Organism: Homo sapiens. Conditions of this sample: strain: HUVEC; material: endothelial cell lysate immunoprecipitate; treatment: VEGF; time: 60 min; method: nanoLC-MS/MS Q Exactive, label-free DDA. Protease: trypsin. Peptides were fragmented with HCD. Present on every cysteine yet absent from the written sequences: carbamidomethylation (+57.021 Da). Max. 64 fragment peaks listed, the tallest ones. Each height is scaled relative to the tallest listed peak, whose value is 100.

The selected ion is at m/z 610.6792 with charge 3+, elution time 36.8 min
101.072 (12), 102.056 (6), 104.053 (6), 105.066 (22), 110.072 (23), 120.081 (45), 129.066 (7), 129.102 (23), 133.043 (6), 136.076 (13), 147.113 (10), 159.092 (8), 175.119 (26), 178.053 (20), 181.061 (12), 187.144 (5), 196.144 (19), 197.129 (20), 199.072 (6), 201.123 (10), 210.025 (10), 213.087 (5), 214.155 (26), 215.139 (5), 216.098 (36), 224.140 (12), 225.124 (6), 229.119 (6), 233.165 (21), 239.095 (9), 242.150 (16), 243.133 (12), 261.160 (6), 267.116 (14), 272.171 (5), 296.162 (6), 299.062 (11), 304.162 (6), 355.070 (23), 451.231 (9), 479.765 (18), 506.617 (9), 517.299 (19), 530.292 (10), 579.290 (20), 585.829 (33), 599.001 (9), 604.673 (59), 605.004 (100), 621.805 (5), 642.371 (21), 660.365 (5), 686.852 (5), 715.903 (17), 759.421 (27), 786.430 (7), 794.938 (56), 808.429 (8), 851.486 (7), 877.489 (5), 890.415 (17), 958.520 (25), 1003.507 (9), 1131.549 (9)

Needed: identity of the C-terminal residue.
Arginine (R)

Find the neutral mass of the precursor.
Computed: 1829.016 Da. Method: (m/z − 1.00728) × 3.

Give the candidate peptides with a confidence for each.
QLASFLHGNASLLFRR
Est. probability: 99%

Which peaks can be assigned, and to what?
mz,ion
101.07,a1
110.07,imm. H
120.08,imm. F
175.12,y1
201.12,int(SL)
214.16,a2
224.14,b2-H2O
225.12,b2-NH3
233.17,int(FL-CO)
242.15,b2
261.16,int(FL)
296.16,b3-NH3
506.62,y13 3+
517.30,y9 2+
530.29,y14 3+
585.83,y10 2+
604.67,prec-H2O 3+
605.00,prec-NH3 3+
642.37,y11 2+
715.90,y12 2+
759.42,y13 2+
786.43,y14-NH3 2+
794.94,y14 2+
851.49,y15 2+